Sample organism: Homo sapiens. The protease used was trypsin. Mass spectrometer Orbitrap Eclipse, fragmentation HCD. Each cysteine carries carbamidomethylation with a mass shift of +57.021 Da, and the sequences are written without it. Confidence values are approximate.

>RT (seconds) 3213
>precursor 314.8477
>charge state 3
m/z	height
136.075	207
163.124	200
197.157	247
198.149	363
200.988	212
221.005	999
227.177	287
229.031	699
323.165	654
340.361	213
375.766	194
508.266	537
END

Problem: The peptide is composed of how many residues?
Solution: Peptide length = 7 residues.

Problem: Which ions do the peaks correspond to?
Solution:
| m/z | ion |
|---|---|
| 227.177 | b2+ |
| 323.165 | y4++ |
| 508.266 | y3+ |

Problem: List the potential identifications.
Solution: LIAHWFR (fairly confident)